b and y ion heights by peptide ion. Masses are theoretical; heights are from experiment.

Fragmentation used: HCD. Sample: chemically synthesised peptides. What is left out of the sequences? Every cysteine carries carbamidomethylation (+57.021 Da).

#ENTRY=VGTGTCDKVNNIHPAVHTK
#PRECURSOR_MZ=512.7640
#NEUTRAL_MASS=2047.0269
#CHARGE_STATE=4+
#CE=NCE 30
ProductMz	RA	assignment
650.327	100	y18+++
652.378	37	y6
631.320	28	y17+++
597.637	21	y16+++
147.113	16	y1
157.097	13	b2
326.692	10	y6++
395.222	10	y7++
248.160	9	y2
789.437	7	y7
578.630	6	y15+++
565.807	4	y10++
630.306	4	b12++
615.341	4	y11++
544.947	3	y14+++
555.325	3	y5
$$$$

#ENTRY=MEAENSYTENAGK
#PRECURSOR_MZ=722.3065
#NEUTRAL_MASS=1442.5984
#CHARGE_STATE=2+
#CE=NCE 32
ProductMz	RA	assignment
261.090	100	b2
1183.523	74	y11
983.443	60	y9
619.305	51	y6
869.400	49	y8
332.127	48	b3
782.368	43	y7
389.214	31	y4
1112.485	31	y10
518.257	22	y5
204.134	21	y2
275.171	17	y3
1312.565	12	y12
461.170	8	b4
147.113	4	y1
662.245	1	b6
$$$$

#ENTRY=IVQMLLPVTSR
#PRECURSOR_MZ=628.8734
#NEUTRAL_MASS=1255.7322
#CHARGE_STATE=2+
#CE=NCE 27
ProductMz	RA	assignment
559.320	100	y5
672.404	60	y6
785.488	46	y7
916.528	46	y8
1044.587	37	y9
341.218	36	b3
472.259	20	b4
213.160	18	b2
585.343	18	b5
522.797	13	y9++
698.427	8	b6
280.164	3	y5++
175.119	3	y1
363.199	3	y3
336.706	2	y6++
262.151	2	y2
1143.655	2	y10
$$$$

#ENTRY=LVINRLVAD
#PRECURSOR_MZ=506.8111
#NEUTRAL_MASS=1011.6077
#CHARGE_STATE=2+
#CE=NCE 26
ProductMz	RA	assignment
800.462	100	y7
213.160	32	b2
808.540	31	b7
205.082	24	y2
687.378	20	y6
709.472	12	b6
899.531	11	y8
596.388	10	b5
134.045	7	y1
355.240	5	b6++
400.735	5	y7++
879.577	4	b8
404.774	3	b7++
573.336	2	y5
304.150	2	y3
440.287	2	b4
440.292	2	b8++
298.698	2	b5++
326.244	1	b3
450.269	1	y8++
417.234	1	y4
$$$$